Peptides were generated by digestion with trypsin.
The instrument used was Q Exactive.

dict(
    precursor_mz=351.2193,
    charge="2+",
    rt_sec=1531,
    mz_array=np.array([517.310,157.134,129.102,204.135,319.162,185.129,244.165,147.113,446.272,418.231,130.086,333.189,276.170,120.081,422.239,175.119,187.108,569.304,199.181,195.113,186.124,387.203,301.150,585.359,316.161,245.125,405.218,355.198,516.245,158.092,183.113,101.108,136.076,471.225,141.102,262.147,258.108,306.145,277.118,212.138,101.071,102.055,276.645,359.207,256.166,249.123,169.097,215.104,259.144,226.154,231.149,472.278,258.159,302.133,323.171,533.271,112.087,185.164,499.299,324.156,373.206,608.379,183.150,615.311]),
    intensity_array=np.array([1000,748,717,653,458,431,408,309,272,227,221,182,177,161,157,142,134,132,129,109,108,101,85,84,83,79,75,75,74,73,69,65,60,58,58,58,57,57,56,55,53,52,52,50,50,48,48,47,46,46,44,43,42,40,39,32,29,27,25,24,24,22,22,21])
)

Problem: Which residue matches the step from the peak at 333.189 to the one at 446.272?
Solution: A gap of 113.083 fits leucine or isoleucine (L/I), residue mass 113.084.

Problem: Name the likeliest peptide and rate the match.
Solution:
- ALALASR - 0.95

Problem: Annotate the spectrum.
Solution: [(175.119, "y1"), (333.189, "y3"), (446.272, "y4"), (517.310, "y5"), (185.129, "b2"), (256.166, "b3"), (158.092, "y1-NH3"), (245.125, "y2-NH3"), (316.161, "y3-NH3"), (499.299, "y5-H2O"), (157.134, "a2"), (112.087, "R-NH3 immonium")]

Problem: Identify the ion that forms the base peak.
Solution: The peak at m/z 517.310 is the ion y5, which here means the last 5 residues (ALASR), charge 1+.

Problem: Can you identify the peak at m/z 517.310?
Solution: Peak at m/z 517.310, assigned y5: the last 5 residues (ALASR), charge 1+.

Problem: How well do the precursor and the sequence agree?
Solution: The theoretical m/z is 351.2189, which gives an error of +1.2 ppm.

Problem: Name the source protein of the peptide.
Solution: Protein translocase subunit SecD (secD, S5ZWP1, Treponema pedis), residues 37 to 43; it is shared, with other genes numbering 1.